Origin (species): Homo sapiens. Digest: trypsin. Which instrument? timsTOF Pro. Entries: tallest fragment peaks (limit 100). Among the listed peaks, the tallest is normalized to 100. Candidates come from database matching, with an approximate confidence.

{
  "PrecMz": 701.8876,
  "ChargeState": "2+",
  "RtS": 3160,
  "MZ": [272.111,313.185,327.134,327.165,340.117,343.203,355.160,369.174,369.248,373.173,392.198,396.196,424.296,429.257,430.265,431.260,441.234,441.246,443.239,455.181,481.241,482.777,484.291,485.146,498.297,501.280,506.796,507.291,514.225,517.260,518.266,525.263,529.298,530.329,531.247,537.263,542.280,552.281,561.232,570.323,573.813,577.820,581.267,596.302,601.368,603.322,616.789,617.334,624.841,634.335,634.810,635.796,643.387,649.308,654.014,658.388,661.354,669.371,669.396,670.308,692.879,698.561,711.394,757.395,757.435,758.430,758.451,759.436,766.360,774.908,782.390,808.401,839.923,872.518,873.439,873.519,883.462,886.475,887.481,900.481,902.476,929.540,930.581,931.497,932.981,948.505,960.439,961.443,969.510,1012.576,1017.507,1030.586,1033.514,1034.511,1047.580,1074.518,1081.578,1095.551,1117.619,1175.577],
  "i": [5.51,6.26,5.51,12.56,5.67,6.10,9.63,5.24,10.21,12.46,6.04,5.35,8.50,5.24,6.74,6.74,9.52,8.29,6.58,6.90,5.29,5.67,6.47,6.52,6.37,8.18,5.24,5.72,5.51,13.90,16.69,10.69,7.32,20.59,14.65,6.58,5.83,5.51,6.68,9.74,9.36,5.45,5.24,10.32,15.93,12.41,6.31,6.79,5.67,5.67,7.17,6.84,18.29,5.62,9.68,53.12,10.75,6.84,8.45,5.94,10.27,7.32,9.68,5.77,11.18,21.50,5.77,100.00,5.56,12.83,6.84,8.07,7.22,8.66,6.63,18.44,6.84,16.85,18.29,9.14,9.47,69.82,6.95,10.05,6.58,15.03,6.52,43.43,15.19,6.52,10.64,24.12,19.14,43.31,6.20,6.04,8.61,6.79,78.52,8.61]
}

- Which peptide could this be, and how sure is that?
  DAVSTGLTGAVNVAK
ID confidence: high, 99%
Competing matches: -

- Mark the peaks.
  759.436 y8 | 1117.619 y12 | 929.540 y10 | 658.388 y7 | 1030.586 y11 | 530.329 y5 | 601.368 y6 | 373.173 b4 | 692.879 prec-H2O^2 | 355.160 b4-H2O | 872.518 y9 | 431.260 y4 | 1012.576 y11-H2O | 313.185 int VNV | 506.796 y11-H2O^2